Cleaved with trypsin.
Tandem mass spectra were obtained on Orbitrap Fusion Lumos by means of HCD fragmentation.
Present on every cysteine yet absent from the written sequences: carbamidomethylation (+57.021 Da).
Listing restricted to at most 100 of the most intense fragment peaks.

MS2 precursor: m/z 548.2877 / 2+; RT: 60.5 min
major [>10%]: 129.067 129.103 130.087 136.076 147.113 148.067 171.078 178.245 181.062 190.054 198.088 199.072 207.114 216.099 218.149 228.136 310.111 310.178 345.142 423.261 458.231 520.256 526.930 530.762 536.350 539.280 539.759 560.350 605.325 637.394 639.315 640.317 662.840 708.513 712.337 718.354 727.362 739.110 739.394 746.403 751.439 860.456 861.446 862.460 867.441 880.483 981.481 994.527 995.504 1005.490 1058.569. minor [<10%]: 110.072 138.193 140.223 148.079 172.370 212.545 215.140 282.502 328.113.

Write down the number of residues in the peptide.
The peptide has 9 residues.

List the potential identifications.
TNENTLIYK, probability 0.99

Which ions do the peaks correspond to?
y1-H2O = 129.103, y1-NH3 = 130.087, imm(Y) = 136.076, y1 = 147.113, b2-H2O = 198.088, b2-NH3 = 199.072, int TL = 215.140, b2 = 216.099, y2 = 310.178, b3-NH3 = 328.113, b3 = 345.142, y3 = 423.261, y4 = 536.350, prec-H2O^2+ = 539.280, y5 = 637.394, y6 = 751.439, y7 = 880.483, y8 = 994.527

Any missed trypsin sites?
Zero.

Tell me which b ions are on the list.
b2 and b3.